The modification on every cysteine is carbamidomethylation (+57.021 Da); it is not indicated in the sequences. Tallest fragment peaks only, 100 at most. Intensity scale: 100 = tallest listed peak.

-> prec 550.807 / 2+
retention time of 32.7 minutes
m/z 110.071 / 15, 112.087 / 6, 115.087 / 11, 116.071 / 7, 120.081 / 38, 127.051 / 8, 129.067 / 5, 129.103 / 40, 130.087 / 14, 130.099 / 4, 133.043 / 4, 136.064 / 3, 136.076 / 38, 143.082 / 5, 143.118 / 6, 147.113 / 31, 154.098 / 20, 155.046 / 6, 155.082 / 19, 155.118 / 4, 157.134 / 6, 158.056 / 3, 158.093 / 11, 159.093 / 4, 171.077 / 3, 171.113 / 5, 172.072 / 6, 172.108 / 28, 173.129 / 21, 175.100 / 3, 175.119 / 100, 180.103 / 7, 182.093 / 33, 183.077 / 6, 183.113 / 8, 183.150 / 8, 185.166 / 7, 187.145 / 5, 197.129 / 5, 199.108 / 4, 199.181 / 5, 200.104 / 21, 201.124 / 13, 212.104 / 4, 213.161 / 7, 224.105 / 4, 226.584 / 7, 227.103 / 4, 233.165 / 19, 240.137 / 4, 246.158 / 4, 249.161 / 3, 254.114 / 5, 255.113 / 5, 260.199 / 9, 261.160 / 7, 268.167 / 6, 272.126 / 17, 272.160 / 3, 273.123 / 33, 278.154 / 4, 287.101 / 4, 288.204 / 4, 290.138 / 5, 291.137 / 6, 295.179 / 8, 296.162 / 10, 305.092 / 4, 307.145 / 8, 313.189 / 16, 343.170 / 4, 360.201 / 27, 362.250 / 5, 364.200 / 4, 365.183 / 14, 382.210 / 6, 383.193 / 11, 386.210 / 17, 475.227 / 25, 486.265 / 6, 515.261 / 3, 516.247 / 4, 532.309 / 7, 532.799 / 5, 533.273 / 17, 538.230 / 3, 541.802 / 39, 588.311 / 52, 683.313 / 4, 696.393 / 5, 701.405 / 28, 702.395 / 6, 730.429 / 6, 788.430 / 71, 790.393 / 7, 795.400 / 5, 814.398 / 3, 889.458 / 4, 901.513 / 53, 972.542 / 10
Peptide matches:
- QALSLIDNAR, confident, 99%
Molecular formula: C46H81N15O16
Monoisotopic mass: 1099.5986 Da
Explained intensity: 50%
Bond coverage: 9 of 9
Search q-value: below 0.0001
Neutral mass: 1099.599 Da
Order not fixed by the main ion series: none
Fragment ions: 112.087 imm(R-NH3), 158.093 y1-NH3, 172.108 a2, 173.129 internal LS-CO, 175.119 y1, 182.093 b2-H2O, 183.077 b2-NH3, 183.113 internal LS-H2O, 200.104 b2, 201.124 internal LS, 246.158 y2, 272.160 internal ALS, 295.179 b3-H2O, 296.162 b3-NH3, 313.189 b3, 343.170 y3-NH3, 360.201 y3, 382.210 b4-H2O, 383.193 b4-NH3, 386.210 y7-NH3++, 475.227 y4, 541.802 precursor-H2O++, 588.311 y5, 701.405 y6, 788.430 y7, 901.513 y8, 972.542 y9

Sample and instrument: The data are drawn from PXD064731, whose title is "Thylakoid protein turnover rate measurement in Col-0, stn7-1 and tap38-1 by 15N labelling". Sample: Arabidopsis thaliana. Sample details: strain: Col-0; genotype: wild type; treatment: 15N metabolic labelling. The proteins had been digested by trypsin. Note that the data were acquired on Orbitrap Exploris 240 with HCD fragmentation.